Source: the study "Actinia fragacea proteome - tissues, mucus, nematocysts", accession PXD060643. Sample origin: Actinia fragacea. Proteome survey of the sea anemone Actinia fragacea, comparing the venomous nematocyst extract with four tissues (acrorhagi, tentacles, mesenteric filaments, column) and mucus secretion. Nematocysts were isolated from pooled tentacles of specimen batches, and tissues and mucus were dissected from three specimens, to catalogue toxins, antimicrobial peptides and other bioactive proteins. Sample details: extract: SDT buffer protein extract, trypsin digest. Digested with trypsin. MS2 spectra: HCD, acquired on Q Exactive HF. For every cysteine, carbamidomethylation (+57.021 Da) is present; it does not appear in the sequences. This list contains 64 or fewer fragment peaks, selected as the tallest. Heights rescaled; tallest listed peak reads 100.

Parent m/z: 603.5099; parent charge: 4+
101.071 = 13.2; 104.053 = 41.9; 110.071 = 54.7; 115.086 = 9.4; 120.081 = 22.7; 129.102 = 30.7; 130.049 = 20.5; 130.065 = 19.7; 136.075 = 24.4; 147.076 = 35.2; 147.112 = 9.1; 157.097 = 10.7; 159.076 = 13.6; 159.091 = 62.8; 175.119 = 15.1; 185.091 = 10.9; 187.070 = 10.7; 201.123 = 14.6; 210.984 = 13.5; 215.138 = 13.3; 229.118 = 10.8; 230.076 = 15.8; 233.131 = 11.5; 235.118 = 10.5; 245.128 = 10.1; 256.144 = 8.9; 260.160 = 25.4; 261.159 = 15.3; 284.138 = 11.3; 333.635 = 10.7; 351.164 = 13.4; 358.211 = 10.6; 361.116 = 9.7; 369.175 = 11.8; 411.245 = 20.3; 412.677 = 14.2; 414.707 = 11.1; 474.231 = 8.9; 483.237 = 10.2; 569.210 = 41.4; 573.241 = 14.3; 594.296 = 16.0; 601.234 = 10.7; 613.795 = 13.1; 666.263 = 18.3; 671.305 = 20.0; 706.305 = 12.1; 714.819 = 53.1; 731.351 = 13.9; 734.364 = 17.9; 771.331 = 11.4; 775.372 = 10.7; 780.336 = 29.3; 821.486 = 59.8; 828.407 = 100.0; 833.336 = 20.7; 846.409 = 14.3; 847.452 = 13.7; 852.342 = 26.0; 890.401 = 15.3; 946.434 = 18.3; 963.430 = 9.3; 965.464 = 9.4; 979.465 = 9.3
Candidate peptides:
- MGHGGEPWMSDFNHPHYQAGR - 0.99
Elemental formula: C105H143N33O30S2
Share of listed intensity explained: 54%
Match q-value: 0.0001
From protein: Cytosolic non-specific dipeptidase-like isoform X1 (LOC116307316, A0A6P8J1E9)
Location: 380-400
Order not shown by the fragments: M1-E6, F12-N13, Y17-G20
Fragment matches: imm Q (101.071), imm M (104.053), imm H (110.071), imm F (120.081), imm Y (136.075), int(GE-CO) (159.076), imm W (159.091), y1 (175.119), int(GE) (187.070), int(HP) (235.118), int(PW-CO) (256.144), int(PW) (284.138), b7 2+ (333.635), y7 2+ (414.707), y8 2+ (483.237), b6 (569.210), y5 (594.296), y10 2+ (613.795), b7 (666.263), y11 2+ (671.305), y12-NH3 2+ (706.305), y12 2+ (714.819), y6 (731.351), y13-H2O 2+ (771.331), y13 2+ (780.336), y7 (828.407), b8 (852.342), y8 (965.464)